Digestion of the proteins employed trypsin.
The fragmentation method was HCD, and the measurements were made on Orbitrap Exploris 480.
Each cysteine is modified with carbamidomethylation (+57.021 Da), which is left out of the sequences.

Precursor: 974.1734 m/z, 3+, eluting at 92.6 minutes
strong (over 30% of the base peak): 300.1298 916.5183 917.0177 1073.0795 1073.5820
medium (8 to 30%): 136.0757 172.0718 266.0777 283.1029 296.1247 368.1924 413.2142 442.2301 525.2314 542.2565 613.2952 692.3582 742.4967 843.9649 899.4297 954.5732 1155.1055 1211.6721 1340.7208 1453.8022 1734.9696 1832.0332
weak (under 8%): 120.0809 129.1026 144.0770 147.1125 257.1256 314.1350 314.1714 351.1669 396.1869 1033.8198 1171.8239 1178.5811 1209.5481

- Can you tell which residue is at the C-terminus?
  K, that is, lysine.

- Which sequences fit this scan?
  [+43.0058]-QQIEAYPSEPPAILEEQPDQRVVIK
P(correct): 0.90
Other possibilities: none

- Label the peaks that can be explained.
  147.1125 y1 | 742.4967 y6 | 954.5732 y8 | 1211.6721 y10 | 1340.7208 y11 | 1453.8022 y12 | 1734.9696 y15 | 1832.0332 y16 | 916.5183 y16(2+) | 1073.0795 y19(2+) | 172.0718 b1 | 300.1298 b2 | 413.2142 b3 | 542.2565 b4 | 613.2952 b5 | 129.1026 y1-H2O | 283.1029 b2-NH3 | 396.1869 b3-NH3 | 525.2314 b4-NH3 | 144.0770 a1 | 296.1247 internal PSE-H2O | 314.1350 internal PSE | 314.1714 internal IEA | 442.2301 internal QIEA | 136.0757 immonium Y | 917.0177 y16(2+) M+1 | 1073.5820 y19(2+) M+1

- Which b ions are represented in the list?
  b1, b2, b3, b4 and b5.

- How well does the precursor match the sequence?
  Calculation gives m/z 974.1732, hence an error of +0.2 ppm.